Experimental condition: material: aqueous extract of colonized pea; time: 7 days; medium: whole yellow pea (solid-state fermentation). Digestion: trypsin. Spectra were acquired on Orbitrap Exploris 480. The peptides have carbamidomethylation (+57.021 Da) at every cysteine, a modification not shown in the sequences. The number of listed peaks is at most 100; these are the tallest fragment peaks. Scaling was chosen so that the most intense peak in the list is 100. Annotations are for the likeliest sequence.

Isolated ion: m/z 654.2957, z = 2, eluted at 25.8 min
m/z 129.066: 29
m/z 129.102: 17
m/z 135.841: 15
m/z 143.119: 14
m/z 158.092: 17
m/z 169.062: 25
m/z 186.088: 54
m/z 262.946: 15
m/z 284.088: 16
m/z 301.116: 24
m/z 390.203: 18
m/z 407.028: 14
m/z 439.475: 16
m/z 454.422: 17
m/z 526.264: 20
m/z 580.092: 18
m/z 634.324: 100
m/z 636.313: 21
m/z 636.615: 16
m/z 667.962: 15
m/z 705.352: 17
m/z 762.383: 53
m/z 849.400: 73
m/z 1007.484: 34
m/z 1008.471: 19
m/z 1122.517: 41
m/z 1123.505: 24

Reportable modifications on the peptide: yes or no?
No modifications to list.

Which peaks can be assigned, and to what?
634.32 is y5+; 186.09 is b2+; 762.38 is y7+; 1122.52 is y11+; 1007.48 is y10+; 129.07 is internal-GA; 169.06 is b2-NH3+; 301.12 is b3+; 390.20 is y3+; 705.35 is y6+; 129.10 is y1-H2O+; 158.09 is a2+; 284.09 is b3-NH3+

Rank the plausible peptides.
  GQDGTSGAPFNEK	very strong, 99%

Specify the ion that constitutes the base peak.
m/z 634.324 is assigned as y5+, that is, the last 5 residues (PFNEK), charge 1+.